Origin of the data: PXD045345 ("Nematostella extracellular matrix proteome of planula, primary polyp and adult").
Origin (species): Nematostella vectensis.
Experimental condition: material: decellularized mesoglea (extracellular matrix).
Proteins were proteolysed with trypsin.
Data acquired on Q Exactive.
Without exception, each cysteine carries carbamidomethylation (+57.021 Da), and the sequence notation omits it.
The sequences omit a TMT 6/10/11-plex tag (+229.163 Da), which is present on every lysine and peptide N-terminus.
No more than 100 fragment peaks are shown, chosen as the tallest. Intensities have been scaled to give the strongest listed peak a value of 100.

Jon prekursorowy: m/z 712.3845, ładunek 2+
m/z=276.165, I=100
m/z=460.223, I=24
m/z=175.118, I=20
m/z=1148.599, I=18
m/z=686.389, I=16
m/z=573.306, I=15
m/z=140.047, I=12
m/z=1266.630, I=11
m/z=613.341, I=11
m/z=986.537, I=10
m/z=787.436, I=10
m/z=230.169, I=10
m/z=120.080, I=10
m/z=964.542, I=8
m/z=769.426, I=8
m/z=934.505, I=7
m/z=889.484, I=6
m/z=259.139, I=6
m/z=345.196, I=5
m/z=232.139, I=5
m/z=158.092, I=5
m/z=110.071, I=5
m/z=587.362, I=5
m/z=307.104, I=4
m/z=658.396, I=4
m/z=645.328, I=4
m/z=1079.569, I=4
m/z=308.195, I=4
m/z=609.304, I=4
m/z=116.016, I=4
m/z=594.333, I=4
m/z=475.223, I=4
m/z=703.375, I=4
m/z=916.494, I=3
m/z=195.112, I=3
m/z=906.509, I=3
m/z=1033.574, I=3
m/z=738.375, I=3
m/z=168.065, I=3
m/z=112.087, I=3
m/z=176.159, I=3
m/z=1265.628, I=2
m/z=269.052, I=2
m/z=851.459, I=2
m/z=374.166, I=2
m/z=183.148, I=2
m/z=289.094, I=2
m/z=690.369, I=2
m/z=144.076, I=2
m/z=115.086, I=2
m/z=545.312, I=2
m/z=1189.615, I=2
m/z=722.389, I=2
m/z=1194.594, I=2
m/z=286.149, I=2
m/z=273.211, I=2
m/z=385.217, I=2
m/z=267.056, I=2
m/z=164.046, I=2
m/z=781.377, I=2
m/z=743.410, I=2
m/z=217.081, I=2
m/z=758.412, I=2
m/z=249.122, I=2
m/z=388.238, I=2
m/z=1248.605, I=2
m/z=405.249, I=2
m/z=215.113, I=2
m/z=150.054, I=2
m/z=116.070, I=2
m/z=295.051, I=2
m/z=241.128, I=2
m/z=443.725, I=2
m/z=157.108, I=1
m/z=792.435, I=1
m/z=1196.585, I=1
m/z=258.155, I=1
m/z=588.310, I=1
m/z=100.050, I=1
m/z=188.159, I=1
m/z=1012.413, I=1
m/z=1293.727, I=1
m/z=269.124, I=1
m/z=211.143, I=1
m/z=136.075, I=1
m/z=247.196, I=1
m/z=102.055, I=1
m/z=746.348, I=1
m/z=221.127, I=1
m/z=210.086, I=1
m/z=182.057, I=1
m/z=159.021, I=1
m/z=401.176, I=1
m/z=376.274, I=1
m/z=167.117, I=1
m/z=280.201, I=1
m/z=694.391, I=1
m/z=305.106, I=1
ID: DDLITFVDTR (prob. 99%)
Molecular formula: C60[13C]4H103N14[15N]O21
Precursor mass error: -0.9 ppm
Explained intensity: 63%
Cleavages seen: 9 of 9
Source protein: THO complex subunit 3 (NEMVEDRAFT_v1g172456, A7SNF3)
Location: 136-145
Species: Nematostella vectensis
Order taken from the database: none
Interpreted peaks:
  112.087 R-17 immonium
  120.080 F immonium
  157.108 y1-18
  158.092 y1-17
  175.118 y1
  217.081 int DT
  221.127 int TF-28
  230.169 intact tag
  249.122 int TF
  258.155 y2-18
  259.139 y2-17
  276.165 y2
  345.196 b1
  374.166 y3-17
  460.223 b2
  545.312 a3
  573.306 b3
  658.396 a4
  686.389 b4
  703.375 precursor-18^2+
  738.375 y6
  769.426 b5-18
  787.436 b5
  851.459 y7
  906.509 a6
  916.494 b6-18
  934.505 b6
  964.542 y8
  1033.574 b7
  1079.569 y9
  1148.599 b8